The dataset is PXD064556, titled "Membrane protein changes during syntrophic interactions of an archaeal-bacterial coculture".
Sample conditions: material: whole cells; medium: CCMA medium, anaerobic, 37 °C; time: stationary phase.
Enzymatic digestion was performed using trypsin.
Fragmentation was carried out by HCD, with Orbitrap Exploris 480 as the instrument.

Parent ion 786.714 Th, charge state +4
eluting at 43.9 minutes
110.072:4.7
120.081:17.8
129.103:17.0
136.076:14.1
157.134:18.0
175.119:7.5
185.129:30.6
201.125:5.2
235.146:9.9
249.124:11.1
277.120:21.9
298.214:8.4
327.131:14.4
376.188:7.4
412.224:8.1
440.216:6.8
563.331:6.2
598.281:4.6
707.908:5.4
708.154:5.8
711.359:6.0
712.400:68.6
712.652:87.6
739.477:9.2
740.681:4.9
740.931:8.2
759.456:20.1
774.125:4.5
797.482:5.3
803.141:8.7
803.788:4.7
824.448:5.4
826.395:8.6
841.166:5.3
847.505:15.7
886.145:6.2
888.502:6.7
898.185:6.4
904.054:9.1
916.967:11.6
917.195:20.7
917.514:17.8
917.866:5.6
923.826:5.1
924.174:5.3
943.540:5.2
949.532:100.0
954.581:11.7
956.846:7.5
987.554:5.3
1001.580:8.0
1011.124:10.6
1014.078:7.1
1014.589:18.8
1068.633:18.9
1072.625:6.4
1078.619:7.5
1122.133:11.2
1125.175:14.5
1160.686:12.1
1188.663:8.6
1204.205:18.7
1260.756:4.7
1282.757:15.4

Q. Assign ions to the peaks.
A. 175.119 [y1 +R], 739.477 [y13++], 847.505 [y15++ +TD], 904.054 [y16++ +L], 954.581 [y17++ +T], 1011.124 [y18++ +L], 1068.633 [y19++ +D], 1125.175 [y20++ +L], 1160.686 [y21++ +A], 774.125 [y21+++], 1204.205 [y22++ +S], 803.141 [y22+++], 1260.756 [y23++ +L], 898.185 [y25+++ +GD], 917.195 [y26+++ +G], 949.532 [y27+++ +P], 740.681 [y28++++ +I], 185.129 [b2 +AL], 298.214 [b3 +I], 824.448 [b9], 157.134 [a2], 327.131 [PGGD internal], 440.216 [PGGDL internal], 740.931 [y28++++ M+1]

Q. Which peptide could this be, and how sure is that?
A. ALIPGGDLSALDLTLTDKTLVLRGELPPVR
Est. probability: 0.99